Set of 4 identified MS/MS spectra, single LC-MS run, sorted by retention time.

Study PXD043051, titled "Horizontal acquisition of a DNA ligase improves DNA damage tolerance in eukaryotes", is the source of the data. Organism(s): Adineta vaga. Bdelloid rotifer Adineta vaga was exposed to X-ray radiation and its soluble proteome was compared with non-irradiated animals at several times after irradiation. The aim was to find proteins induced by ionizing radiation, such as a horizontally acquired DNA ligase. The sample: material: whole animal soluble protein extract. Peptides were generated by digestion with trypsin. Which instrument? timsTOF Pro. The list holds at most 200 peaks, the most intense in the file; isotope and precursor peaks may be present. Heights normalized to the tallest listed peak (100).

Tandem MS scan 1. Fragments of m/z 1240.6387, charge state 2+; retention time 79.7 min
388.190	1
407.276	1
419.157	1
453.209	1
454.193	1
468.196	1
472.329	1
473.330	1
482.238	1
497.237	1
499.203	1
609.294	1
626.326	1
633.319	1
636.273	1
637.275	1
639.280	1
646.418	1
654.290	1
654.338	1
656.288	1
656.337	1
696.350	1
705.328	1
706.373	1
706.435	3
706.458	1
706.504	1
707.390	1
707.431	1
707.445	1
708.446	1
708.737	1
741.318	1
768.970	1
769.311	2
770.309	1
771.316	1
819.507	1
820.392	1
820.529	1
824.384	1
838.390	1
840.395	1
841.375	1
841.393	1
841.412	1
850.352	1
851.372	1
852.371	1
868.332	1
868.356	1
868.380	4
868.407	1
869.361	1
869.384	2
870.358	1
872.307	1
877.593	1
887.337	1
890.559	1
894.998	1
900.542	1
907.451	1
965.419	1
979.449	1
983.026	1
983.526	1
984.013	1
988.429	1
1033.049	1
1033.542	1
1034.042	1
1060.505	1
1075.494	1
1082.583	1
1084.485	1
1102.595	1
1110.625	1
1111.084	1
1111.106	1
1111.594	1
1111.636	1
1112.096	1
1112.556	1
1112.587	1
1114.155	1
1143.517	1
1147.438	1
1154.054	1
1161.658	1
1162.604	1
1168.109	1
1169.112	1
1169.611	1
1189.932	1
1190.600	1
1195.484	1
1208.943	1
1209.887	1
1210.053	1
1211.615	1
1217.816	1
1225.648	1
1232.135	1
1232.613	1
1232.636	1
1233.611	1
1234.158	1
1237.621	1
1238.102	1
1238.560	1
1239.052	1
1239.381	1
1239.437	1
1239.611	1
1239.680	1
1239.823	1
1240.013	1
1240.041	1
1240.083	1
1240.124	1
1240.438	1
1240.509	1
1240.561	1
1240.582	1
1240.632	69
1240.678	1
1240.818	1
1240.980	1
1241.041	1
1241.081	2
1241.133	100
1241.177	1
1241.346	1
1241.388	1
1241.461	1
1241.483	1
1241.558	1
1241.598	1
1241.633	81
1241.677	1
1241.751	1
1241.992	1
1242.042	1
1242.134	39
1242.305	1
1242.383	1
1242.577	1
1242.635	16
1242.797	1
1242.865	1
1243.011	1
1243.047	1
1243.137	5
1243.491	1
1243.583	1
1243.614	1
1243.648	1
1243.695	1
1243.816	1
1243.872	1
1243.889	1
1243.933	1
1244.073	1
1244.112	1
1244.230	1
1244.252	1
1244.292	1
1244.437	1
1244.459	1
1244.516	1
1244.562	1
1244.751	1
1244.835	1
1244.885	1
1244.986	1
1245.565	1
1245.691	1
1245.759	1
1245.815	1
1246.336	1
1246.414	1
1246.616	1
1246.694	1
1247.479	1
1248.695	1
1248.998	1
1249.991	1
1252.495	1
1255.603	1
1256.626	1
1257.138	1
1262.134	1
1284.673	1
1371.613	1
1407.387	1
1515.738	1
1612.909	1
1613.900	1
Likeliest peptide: SGDGVTHDVPIYEGYALPHAILR (90%)
Identified fragments: internal-VTHD at 453.209 | y4 at 472.329 | b7-18 at 636.273 | b7-18 iso1 at 637.275 | b7 at 654.290 | b14-18(2+) at 705.328 | y6 at 706.435 | a8 at 741.318 | b8 at 769.311 | b8 iso1 at 770.309 | y7 at 819.507 | b9-18 at 850.352 | b9 at 868.380 | b9 iso1 at 869.384 | y8 at 890.559 | b10 at 965.419 | y18(2+) at 1033.049 | y18(2+) iso1 at 1033.542 | y18(2+) iso2 at 1034.042 | b11-18 at 1060.505 | y19(2+) at 1082.583 | y20-17(2+) at 1102.595 | y10 at 1110.625 | y20(2+) at 1111.084 | y20(2+) iso1 at 1111.594 | y20(2+) iso2 at 1112.096 | precursor-17(2+) at 1232.135 | precursor-17(2+) iso1 at 1232.636 | precursor(2+) at 1240.632 | y14 at 1612.909

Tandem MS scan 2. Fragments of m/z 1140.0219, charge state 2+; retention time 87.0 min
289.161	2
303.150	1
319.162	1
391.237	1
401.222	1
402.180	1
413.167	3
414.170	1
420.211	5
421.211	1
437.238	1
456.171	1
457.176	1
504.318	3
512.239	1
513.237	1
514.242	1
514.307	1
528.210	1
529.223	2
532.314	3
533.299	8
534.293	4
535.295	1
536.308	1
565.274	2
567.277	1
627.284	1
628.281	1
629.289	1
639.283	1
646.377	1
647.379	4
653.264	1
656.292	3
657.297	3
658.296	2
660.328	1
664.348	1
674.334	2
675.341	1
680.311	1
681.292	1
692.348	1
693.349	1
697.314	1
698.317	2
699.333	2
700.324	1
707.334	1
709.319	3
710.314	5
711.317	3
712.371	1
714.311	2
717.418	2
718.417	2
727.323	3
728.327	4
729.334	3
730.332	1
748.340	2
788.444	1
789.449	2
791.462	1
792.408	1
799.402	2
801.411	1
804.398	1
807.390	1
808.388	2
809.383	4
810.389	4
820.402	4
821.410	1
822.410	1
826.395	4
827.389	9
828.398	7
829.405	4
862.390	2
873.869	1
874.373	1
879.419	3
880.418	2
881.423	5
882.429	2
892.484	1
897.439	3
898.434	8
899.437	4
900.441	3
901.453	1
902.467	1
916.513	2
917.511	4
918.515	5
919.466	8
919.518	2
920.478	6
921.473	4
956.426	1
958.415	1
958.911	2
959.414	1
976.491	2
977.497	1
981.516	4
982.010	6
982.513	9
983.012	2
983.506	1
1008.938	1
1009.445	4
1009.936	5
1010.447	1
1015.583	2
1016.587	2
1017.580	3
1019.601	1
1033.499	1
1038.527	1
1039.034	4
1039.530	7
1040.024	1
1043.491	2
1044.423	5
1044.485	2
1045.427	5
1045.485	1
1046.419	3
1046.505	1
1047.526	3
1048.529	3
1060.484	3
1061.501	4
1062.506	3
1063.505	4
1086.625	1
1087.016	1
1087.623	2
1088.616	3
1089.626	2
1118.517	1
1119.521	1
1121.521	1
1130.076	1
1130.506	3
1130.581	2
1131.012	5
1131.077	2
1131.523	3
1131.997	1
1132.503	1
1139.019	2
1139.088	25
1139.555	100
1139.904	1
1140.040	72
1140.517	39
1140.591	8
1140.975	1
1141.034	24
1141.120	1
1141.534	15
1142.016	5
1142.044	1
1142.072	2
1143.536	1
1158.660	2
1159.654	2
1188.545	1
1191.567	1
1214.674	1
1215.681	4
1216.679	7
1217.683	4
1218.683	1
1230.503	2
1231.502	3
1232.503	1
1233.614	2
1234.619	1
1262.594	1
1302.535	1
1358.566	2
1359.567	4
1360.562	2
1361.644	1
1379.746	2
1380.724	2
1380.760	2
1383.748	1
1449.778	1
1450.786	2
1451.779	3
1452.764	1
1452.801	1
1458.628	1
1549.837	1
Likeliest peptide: LFTGLC(+57.02)QVGAWGC(+57.02)FDEFNR via the M+2 peak (90%)
Identified fragments: y2 at 289.161 | b4-18 at 401.222 | a5 at 504.318 | b5-18 at 514.307 | b5 at 532.314 | y4 at 565.274 | a6 at 664.348 | b6-18 at 674.334 | b6-18 iso1 at 675.341 | y5 at 680.311 | b6 at 692.348 | b6 iso1 at 693.349 | a7 at 792.408 | b7 at 820.402 | b7 iso1 at 821.410 | b7 iso2 at 822.410 | b8 at 919.466 | b8 iso1 at 920.478 | b8 iso2 at 921.473 | y16(2+) at 958.415 | y16(2+) iso1 at 958.911 | y16(2+) iso2 at 959.414 | b9 at 976.491 | b9 iso1 at 977.497 | y17(2+) at 1008.938 | y17(2+) iso1 at 1009.445 | y8 at 1044.423 | y8 iso1 at 1045.427 | b10 at 1047.526 | b10 iso1 at 1048.529 | precursor-17(2+) at 1130.506 | precursor-17(2+) iso1 at 1131.012 | precursor(2+) at 1139.019 | y9 at 1230.503 | y9 iso1 at 1231.502 | y9 iso2 at 1232.503 | b11 at 1233.614 | b11 iso1 at 1234.619 | y11 at 1358.566 | y11 iso1 at 1359.567 | y11 iso2 at 1360.562

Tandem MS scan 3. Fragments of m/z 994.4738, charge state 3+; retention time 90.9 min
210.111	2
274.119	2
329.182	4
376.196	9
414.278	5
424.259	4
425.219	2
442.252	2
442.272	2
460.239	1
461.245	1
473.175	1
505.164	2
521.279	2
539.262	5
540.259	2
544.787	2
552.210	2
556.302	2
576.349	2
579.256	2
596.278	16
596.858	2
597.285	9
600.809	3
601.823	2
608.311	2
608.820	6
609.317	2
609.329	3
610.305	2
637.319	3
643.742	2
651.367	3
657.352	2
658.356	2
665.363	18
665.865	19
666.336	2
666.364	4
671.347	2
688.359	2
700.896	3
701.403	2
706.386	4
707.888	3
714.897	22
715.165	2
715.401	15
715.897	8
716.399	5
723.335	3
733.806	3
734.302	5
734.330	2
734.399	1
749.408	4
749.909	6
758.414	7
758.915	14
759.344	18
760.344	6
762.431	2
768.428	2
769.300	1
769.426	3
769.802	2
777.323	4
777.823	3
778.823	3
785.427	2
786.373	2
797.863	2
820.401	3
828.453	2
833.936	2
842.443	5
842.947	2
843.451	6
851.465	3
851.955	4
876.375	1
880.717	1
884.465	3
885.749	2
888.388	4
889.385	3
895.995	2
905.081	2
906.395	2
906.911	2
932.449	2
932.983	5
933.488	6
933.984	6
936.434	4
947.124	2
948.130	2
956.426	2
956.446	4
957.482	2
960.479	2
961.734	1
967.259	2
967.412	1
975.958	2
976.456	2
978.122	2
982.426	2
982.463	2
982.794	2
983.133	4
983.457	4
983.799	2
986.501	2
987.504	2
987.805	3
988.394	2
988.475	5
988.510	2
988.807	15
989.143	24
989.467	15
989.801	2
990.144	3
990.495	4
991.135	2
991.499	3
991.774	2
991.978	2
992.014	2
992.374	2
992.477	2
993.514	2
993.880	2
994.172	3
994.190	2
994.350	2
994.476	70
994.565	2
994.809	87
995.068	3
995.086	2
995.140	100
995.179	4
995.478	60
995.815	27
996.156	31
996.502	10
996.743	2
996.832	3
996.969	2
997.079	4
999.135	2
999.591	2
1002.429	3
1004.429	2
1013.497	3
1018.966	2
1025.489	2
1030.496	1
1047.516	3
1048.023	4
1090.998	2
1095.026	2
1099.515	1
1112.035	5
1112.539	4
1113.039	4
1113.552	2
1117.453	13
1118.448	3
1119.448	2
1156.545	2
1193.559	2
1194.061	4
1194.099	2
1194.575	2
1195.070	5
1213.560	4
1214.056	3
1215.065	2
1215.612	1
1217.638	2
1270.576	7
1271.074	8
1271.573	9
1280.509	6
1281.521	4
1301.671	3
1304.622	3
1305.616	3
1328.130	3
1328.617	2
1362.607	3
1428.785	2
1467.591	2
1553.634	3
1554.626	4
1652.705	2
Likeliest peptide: AGISLNDNFVK(+57.02)LVSWYDNEYGYSNR (90%)
Identified fragments: internal-SW at 274.119 | b4 at 329.182 | y3 at 376.196 | b5-18 at 424.259 | b5 at 442.272 | y4 at 539.262 | internal-SWYD at 552.210 | b6 at 556.302 | y5-17 at 579.256 | y5 at 596.278 | y5 iso1 at 597.285 | b11(2+) at 608.820 | b11(2+) iso1 at 609.317 | b12(2+) at 665.363 | b12(2+) iso1 at 665.865 | b12(2+) iso2 at 666.364 | b7 at 671.347 | b13-17(2+) at 706.386 | b13(2+) at 714.897 | b13(2+) iso1 at 715.401 | b13(2+) iso2 at 715.897 | b13(2+) iso3 at 716.399 | y11(2+) at 733.806 | y11(2+) iso1 at 734.302 | b14-18(2+) at 749.408 | b14-17(2+) at 749.909 | b14(2+) at 758.414 | y6 at 759.344 | y6 iso1 at 760.344 | y12(2+) at 777.323 | y12(2+) iso1 at 777.823 | b15-18(2+) at 842.443 | b15-18(2+) iso1 at 842.947 | b15(2+) at 851.465 | y7 at 888.388 | y7 iso1 at 889.385 | b9 at 932.449 | b16(2+) at 932.983 | b16(2+) iso1 at 933.488 | b16(2+) iso2 at 933.984 | y15(2+) at 975.958 | y15(2+) iso1 at 976.456 | precursor-18(3+) at 988.475 | precursor-17(3+) at 988.807 | precursor-17(3+) iso1 at 989.143 | b17(2+) at 990.495 | precursor(3+) at 994.476 | precursor(3+) iso1 at 994.809 | precursor(3+) iso2 at 995.140 | precursor(3+) iso3 at 995.478 | y8 at 1002.429 | b10-18 at 1013.497 | y16(2+) at 1025.489 | b18(2+) at 1047.516 | b18(2+) iso1 at 1048.023 | b19(2+) at 1112.035 | b19(2+) iso1 at 1112.539 | b19(2+) iso2 at 1113.039 | y9 at 1117.453 | y9 iso1 at 1118.448 | y9 iso2 at 1119.448 | b20(2+) at 1193.559 | b20(2+) iso1 at 1194.061 | y19(2+) at 1213.560 | y19(2+) iso1 at 1214.056 | y20(2+) at 1270.576 | y20(2+) iso1 at 1271.074 | y20(2+) iso2 at 1271.573 | y10 at 1280.509 | y10 iso1 at 1281.521 | b13 at 1428.785 | y12 at 1553.634 | y12 iso1 at 1554.626 | y13 at 1652.705

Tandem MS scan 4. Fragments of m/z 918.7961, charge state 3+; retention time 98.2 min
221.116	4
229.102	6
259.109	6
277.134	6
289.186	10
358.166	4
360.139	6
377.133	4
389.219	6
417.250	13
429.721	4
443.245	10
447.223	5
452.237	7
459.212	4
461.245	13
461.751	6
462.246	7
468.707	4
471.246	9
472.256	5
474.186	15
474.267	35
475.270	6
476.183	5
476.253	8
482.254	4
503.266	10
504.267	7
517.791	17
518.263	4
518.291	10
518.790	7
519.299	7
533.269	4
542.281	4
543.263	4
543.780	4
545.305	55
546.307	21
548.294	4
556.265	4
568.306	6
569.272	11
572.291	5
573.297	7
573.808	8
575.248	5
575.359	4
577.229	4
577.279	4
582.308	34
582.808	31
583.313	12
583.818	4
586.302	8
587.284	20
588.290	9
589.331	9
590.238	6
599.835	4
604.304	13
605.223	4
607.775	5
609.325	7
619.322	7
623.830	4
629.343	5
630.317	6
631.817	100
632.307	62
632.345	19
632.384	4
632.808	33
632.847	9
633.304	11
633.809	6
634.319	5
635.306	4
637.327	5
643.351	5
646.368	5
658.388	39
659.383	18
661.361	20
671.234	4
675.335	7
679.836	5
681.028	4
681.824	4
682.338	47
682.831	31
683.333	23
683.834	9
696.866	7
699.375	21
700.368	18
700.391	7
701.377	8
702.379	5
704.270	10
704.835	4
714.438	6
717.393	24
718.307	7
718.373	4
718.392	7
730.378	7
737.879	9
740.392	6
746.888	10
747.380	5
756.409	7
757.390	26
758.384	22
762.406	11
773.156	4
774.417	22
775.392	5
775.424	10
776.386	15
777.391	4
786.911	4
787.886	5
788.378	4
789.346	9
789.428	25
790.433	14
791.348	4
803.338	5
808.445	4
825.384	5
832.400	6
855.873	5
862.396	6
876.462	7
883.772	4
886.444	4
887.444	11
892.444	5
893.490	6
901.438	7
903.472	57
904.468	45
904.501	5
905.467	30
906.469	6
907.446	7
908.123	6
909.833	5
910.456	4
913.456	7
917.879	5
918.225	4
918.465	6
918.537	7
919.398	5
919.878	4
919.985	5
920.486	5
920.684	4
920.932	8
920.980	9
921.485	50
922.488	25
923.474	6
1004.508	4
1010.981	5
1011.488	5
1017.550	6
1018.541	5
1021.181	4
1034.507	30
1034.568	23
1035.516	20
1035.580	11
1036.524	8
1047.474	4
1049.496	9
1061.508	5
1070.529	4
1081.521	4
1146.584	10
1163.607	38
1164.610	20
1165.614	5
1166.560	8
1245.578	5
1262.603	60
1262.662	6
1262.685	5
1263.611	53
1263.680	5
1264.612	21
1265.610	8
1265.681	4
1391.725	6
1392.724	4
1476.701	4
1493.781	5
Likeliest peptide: QFLNTLGFLEVETPMMNMIAGGAAAK (99%)
Identified fragments: internal-PM at 229.102 | b2-17 at 259.109 | y3 at 289.186 | internal-PMM at 360.139 | internal-MMN at 377.133 | b3 at 389.219 | y5 at 417.250 | internal-GFLE at 447.223 | y10(2+) at 452.237 | internal-EVET at 459.212 | internal-LEVE at 471.246 | internal-PMMN at 474.186 | y6 at 474.267 | a4 at 475.270 | internal-FLNT at 476.253 | b4 at 503.266 | y7 at 545.305 | y7 iso1 at 546.307 | b5-18 at 586.302 | b5-17 at 587.284 | b5-17 iso1 at 588.290 | b5 at 604.304 | internal-PMMNM at 605.223 | y13(2+) at 631.817 | y8 at 658.388 | y14(2+) at 682.338 | b6-18 at 699.375 | b6-17 at 700.368 | b6-17 iso1 at 701.377 | b6-17 iso2 at 702.379 | b6 at 717.393 | internal-PMMNMI at 718.307 | b6 iso1 at 718.392 | b7-18 at 756.409 | b7-17 at 757.390 | b7 at 774.417 | b7 iso1 at 775.424 | y9 at 789.428 | y9 iso1 at 790.433 | y10-17 at 886.444 | a8 at 893.490 | y10 at 903.472 | y10 iso1 at 904.468 | y10 iso2 at 905.467 | y10 iso3 at 906.469 | b8 at 921.485 | b8 iso1 at 922.488 | y20-17(2+) at 1010.981 | y20-17(2+) iso1 at 1011.488 | b9-17 at 1017.550 | y11 at 1034.507 | b9 at 1034.568 | y11 iso1 at 1035.516 | y11 iso2 at 1036.524 | b10-17 at 1146.584 | b10 at 1163.607 | b10 iso1 at 1164.610 | b10 iso2 at 1165.614 | y13-17 at 1245.578 | y13 at 1262.603 | b11 at 1262.662 | y13 iso1 at 1263.611 | y13 iso2 at 1264.612 | y13 iso3 at 1265.610 | b12 at 1391.725 | b12 iso1 at 1392.724